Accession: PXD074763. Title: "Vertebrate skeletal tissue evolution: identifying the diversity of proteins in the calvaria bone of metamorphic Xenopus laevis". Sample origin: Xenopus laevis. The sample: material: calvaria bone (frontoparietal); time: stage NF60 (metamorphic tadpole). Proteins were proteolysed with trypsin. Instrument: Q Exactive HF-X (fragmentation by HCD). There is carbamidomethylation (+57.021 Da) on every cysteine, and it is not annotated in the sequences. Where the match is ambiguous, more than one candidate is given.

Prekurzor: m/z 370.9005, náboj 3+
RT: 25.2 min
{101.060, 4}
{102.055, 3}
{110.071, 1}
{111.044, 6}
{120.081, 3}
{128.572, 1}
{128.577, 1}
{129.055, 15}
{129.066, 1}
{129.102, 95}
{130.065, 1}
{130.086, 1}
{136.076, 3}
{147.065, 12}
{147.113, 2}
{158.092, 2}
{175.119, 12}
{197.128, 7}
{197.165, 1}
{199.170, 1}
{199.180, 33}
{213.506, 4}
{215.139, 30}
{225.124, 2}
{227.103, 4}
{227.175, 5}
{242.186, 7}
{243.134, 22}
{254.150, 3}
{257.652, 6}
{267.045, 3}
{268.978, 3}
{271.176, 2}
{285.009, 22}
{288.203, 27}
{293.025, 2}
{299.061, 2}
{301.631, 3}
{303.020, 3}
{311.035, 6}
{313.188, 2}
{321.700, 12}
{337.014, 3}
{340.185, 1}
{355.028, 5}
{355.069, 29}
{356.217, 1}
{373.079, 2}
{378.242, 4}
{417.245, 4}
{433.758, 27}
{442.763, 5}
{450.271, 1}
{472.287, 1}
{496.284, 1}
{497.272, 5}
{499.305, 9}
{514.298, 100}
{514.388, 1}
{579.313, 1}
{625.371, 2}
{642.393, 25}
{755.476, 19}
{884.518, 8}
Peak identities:
102.06 → immonium E
158.09 → y1-NH3
175.12 → y1
199.18 → a2
215.14 → internal IE-CO
225.12 → internal IE-H2O
227.10 → internal PE
227.18 → b2
242.19 → internal IK
243.13 → internal IE
257.65 → y4++
271.18 → y2-NH3
288.20 → y2
313.19 → y5-NH3++
321.70 → y5++
340.19 → internal PEI
356.22 → b3
378.24 → y6++
417.25 → y3
433.76 → y7-H2O++
442.76 → y7++
496.28 → y4-H2O
497.27 → y4-NH3
499.31 → y8++
514.30 → y4
625.37 → y5-NH3
642.39 → y5
755.48 → y6
884.52 → y7
Proposed peptide: IIEIKPEIR 0.99
PTMs: none
Chemical formula: C51H91N13O14
Monoisotopic mass: 1109.6808 Da
Intensity explained: 60%
Bonds covered: 8 of 8
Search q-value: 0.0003
Order not fixed by the main ion series: none